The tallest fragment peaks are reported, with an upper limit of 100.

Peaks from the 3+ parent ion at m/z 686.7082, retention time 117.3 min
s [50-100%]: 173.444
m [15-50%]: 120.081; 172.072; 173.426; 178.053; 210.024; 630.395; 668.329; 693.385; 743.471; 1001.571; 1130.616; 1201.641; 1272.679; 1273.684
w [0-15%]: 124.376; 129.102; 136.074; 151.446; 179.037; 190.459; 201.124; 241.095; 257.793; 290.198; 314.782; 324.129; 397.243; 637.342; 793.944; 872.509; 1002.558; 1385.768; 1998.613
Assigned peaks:
y5 630.395
y6 +I 743.471
y7 +E 872.509
y8 +E 1001.571
y9 +E 1130.616
y10 +A 1201.641
y11 +A 1272.679
y12 +L 1385.768
y12(2+) 693.385
b2 +NG 172.072
y1-H2O 129.102
b3-H2O 241.095
y11 M+1 1273.684
Candidate peptides:
  NGSTISLLAAEEEINQLKK | 0.99
Mods: none
Formula: C88H152N24O32
Calculated mass: 2057.1004 Da
Error: +1.1 ppm
Share of listed intensity explained: 42%
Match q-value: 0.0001
From protein: Mitochondria-eating protein (Spata18, Q0P557)
Protein positions: 152-170
Observed mass: 2057.103 Da
Residues whose order the peaks leave open: N1-G2, S3-L7, N15-K19

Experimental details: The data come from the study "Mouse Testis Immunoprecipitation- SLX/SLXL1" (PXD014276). The sample was obtained from Mus musculus. The sample: material: testis lysate; treatment: SLX/SLXL1 antibody immunoprecipitation. Digestion protease: trypsin. Spectra were acquired by HCD fragmentation.